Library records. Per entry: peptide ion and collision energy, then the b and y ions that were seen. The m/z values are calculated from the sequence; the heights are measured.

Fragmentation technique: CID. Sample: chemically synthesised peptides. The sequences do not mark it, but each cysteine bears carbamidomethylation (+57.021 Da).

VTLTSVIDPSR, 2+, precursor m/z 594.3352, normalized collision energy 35
201.1234 0.050 b2
314.2074 0.010 b3
359.2037 0.900 y3
387.2112 0.030 y7²⁺
415.2551 0.170 b4
474.2307 0.790 y4
494.2771 0.230 y9²⁺
502.2871 0.110 b5
544.8010 0.030 y10²⁺
587.3148 1.000 y5
601.3555 0.170 b6
686.3832 0.470 y6
714.4396 0.260 b7
773.4152 0.550 y7
829.4666 0.250 b8
874.4629 0.400 y8
987.5469 0.240 y9
1088.5946 0.020 y10

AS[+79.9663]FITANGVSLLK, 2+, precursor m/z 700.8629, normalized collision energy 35
239.0428 0.034 b2
260.1969 0.159 y2
365.7265 0.011 y7²⁺
373.2809 0.546 y3
386.1112 0.011 b3
401.2451 0.602 y8²⁺
451.7689 0.023 y9²⁺
460.3130 0.568 y4
499.1952 0.284 b4
508.3109 0.057 y10²⁺
559.3813 0.102 y5
581.8452 0.239 y11²⁺
600.2429 0.102 b5
616.4028 0.387 y6
665.3444 0.102 y12²⁺
671.2800 0.125 b6
730.4457 0.523 y7
785.3229 0.045 b7
801.4828 0.489 y8
902.5306 1.000 y9
941.4128 0.057 b9
1015.6146 0.159 y10
1028.4448 0.057 b10
1141.5289 0.057 b11
1162.6830 0.034 y11
1254.6130 0.080 b12

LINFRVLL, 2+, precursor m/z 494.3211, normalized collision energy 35
227.1754 0.260 b2
245.1860 0.130 y2
341.2183 0.060 b3
344.2544 0.040 y3
372.2318 0.060 b6²⁺
381.2371 0.220 y6²⁺
428.7738 0.820 b7²⁺
437.7791 0.130 y7²⁺
488.2867 0.080 b4
500.3555 0.050 y4
644.3879 0.070 b5
647.4239 0.110 y5
743.4563 0.280 b6
761.4669 1.000 y6
856.5403 0.290 b7
874.5509 0.030 y7

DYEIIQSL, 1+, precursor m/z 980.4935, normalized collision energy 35
279.0975 0.010 b2
347.1925 0.080 y3
408.1401 0.130 b3
460.2766 0.080 y4
521.2242 0.500 b4
573.3607 0.020 y5
634.3083 0.780 b5
702.4033 0.020 y6
762.3668 1.000 b6
849.3989 0.990 b7

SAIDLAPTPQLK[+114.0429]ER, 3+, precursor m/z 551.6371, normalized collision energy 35
159.0764 0.010 b2
272.1605 0.060 b3
304.1616 0.010 y2
387.1874 0.080 b4
442.7511 0.130 y6²⁺
493.2749 0.110 y7²⁺
500.2715 0.120 b5
541.8013 0.620 y8²⁺
546.2994 0.020 y3
571.3086 0.100 b6
577.3198 0.450 y9²⁺
633.8619 0.320 y10²⁺
659.3835 0.020 y4
691.3754 1.000 y11²⁺
739.8961 0.040 b13²⁺
747.9174 0.540 y12²⁺
769.4091 0.030 b8
884.4948 0.030 y6
1082.5953 0.030 y8

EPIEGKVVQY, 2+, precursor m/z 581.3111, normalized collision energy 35
182.0812 0.467 y1
310.1397 0.650 y2
327.6765 0.050 b6²⁺
409.2082 0.267 y3
426.7449 0.067 b8²⁺
468.2635 0.517 y8²⁺
469.2293 0.033 b4
490.7742 0.183 b9²⁺
508.2766 0.250 y4
516.7899 0.050 y9²⁺
636.3715 0.283 y5
693.3930 1.000 y6
753.4141 0.033 b7
822.4356 0.417 y7
852.4825 0.067 b8
935.5197 0.100 y8
980.5411 0.067 b9